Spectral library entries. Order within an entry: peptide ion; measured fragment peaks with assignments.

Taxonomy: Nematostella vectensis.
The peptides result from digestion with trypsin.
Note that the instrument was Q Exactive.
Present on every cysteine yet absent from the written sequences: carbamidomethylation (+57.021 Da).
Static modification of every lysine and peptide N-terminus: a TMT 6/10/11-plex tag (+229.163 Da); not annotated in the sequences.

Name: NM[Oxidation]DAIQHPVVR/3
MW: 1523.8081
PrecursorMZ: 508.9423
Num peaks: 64
101.071 201 Q immonium
110.071 932 H immonium
112.087 24 R-NH3 immonium
115.086 21
116.070 20
136.075 19
142.097 23
157.133 24
158.092 55 y1-NH3
169.133 79 internal PV-CO
175.118 303 y1
197.128 109 internal PV
200.130 24
214.154 18
220.118 41
221.102 89
230.169 110 cleaved tag
235.118 33 internal HP
248.113 32
248.179 57
260.143 19
266.123 15 internal QH
274.186 45 y2
295.127 18
316.176 25
316.216 54 a1
344.211 69 b1
356.228 17 y3-NH3
373.254 60 y3
376.274 16
427.248 21 b2-CH4SO
445.216 16
453.279 85 y4-NH3
470.306 999 y4
491.246 112 b2
513.311 77
542.274 287 b3-CH4SO
572.328 24
585.316 21
589.354 46
590.335 21 y5-NH3
606.272 390 b3
607.364 364 y5
612.308 16
613.311 276 b4-CH4SO
643.358 15
677.309 278 b4
698.400 56
717.412 54
718.396 73 y6-NH3
726.394 145 b5-CH4SO
735.422 145 y6
743.419 28
762.397 40 a5
790.392 135 b5
826.458 31
848.504 26 y7
854.453 150 b6-CH4SO
859.477 38
918.450 94 b6
947.522 19
1389.778 17
1443.786 25
1460.813 41
Confidence: 0.99